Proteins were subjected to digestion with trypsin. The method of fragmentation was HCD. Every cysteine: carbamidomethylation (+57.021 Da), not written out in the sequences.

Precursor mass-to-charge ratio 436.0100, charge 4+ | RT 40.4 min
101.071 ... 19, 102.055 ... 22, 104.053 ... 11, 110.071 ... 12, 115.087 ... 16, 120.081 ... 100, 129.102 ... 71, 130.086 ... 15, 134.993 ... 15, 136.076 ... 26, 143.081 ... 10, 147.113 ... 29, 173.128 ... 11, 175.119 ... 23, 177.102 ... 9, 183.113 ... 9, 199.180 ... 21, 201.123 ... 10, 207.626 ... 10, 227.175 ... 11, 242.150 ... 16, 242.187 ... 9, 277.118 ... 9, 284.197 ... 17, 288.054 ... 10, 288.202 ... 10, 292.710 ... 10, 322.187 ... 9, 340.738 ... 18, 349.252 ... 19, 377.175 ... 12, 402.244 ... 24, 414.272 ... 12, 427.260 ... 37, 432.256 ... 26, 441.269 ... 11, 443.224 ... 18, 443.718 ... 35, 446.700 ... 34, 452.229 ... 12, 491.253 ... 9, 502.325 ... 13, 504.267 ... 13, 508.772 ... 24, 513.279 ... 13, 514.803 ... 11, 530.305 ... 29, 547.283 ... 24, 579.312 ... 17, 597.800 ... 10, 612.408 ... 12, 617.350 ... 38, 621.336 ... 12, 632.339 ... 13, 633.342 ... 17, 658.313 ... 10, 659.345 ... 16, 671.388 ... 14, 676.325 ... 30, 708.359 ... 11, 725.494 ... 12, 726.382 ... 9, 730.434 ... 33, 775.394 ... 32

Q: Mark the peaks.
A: 147.113 (y1 +K); 432.256 (y3 +ER); 547.283 (y4 +D); 676.325 (y5 +E); 775.394 (y6 +V); 452.229 (y7^2 +Q); 508.772 (y8^2 +L); 242.187 (b2 +KL); 612.408 (b5 +KEI); 725.494 (b6 +L); 129.102 (y1-H2O); 130.086 (y1-NH3); 207.626 (y3-H2O^2); 658.313 (y5-H2O); 443.224 (y7-H2O^2); 443.718 (y7-NH3^2); 101.071 (immonium Q); 102.055 (immonium E)

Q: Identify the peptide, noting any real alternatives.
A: {"KLKEILLQVEDERK": 0.99}

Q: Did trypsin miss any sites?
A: 3, namely after K1, K3 and R13.

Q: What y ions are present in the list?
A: y1, y3, y4, y5, y6, y7 and y8.

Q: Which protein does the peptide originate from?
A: Myosin-11 (MYH11, P35749), residues 1850 to 1863.

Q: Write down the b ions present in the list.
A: b2, b5 and b6.